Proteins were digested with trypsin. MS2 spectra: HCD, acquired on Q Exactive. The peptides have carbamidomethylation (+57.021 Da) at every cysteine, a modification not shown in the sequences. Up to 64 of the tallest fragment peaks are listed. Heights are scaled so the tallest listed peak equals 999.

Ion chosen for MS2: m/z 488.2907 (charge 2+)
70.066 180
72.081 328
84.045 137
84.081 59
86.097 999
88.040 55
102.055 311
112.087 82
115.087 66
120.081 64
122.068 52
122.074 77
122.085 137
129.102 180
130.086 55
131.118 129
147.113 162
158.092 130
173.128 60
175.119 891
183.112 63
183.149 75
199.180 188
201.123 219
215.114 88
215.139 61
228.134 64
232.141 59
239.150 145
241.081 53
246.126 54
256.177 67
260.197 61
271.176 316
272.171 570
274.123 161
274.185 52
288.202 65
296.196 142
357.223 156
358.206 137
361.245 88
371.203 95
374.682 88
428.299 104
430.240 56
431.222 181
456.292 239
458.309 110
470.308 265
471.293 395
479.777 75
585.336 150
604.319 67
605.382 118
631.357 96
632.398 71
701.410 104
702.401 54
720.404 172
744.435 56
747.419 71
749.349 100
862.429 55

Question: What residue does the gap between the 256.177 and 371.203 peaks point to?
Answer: The difference is 115.026, which corresponds to aspartate (D), residue mass 115.027.

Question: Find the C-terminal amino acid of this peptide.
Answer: Arginine [R].

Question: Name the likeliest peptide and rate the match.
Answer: VRDFLLGR - confident

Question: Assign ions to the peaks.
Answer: imm. V = 72.081, imm. L/I = 86.097, imm. D = 88.040, imm. R-17 = 112.087, imm. F = 120.081, y1-17 = 158.092, y1 = 175.119, y2-17 = 215.114, y2 = 232.141, b2-17 = 239.150, b2 = 256.177, b3 = 371.203, y7-17^2 = 430.240, y4 = 458.309, p-17^2 = 479.777, y5 = 605.382, b5 = 631.357, y6-18 = 702.401, y6 = 720.404, b6 = 744.435
Looks chimeric with: RVTVEEDGTITIK (3+), giving y1 = 147.113, y2 = 260.197, b3 = 357.223, y3 = 361.245, b4 = 456.292, b5 = 585.336, y6 = 632.398